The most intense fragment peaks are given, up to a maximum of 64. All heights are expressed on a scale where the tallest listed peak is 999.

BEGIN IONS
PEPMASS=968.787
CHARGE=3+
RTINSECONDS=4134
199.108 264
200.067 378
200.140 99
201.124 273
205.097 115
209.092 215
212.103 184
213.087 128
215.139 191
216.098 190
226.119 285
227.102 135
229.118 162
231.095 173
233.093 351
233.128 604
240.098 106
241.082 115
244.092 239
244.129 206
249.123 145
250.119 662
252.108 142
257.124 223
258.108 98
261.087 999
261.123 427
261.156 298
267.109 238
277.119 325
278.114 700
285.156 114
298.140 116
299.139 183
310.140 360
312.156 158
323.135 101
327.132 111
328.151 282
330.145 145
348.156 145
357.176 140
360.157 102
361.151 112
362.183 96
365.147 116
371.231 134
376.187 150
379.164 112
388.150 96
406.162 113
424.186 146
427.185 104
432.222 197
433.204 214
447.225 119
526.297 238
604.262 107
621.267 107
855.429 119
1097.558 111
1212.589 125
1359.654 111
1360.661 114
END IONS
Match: GAEPTEFEESVGQALFDLENTNHELK (60%); else none of these (40%)
Neutral mass: 2903.339 Da
Peak labels:
- 526.297: y4+
- 371.231: y3-H2O+
- 1212.589: y10+
- 855.429: y7+
- 1360.661: y11+ isotope
- 1097.558: y9+
- 1359.654: y11+
- 240.098: b3-H2O+
- 258.108: b3+

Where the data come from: The peptides result from digestion with trypsin. Fragment ions were generated by HCD.